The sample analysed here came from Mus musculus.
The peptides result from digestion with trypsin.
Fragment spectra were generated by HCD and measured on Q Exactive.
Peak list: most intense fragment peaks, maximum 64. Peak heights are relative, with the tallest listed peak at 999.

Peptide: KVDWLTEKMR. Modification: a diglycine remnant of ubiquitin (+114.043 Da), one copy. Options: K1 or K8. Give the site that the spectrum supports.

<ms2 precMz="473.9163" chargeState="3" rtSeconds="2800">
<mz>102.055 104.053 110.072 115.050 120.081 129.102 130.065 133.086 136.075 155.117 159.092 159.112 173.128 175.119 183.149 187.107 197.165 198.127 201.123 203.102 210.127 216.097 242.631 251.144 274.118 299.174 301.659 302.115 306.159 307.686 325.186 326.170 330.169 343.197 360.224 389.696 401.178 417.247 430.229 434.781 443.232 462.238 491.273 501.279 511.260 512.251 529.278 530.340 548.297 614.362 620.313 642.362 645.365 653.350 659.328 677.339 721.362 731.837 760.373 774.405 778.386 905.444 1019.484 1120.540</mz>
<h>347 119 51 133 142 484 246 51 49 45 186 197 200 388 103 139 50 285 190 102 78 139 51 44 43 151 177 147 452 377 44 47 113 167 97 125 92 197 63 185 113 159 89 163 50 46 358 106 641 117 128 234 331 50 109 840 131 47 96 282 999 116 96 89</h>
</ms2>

The peptide is KVDWLTEK[GG]MR; the site is K8. Judged by y(3) at 548.297, y(4) at 677.339 and y(5) at 778.386, the fit is to K8 and not to K1.

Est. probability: 0.99
Marked peaks: {"102.055": "imm. E", "104.053": "imm. M", "159.092": "imm. W", "175.119": "y(1)", "274.118": "internal-DW-CO", "302.115": "internal-DW", "306.159": "y(2)", "325.186": "b(3)-H2O", "326.170": "b(3)-NH3", "330.169": "y(4)-H2O^2+", "343.197": "b(3)", "389.696": "y(5)^2+", "401.178": "internal-VDW", "501.279": "a(4)", "511.260": "b(4)-H2O", "512.251": "b(4)-NH3", "529.278": "b(4)", "548.297": "y(3)", "614.362": "a(5)", "642.362": "b(5)", "659.328": "y(4)-H2O", "677.339": "y(4)", "760.373": "y(5)-H2O", "778.386": "y(5)"}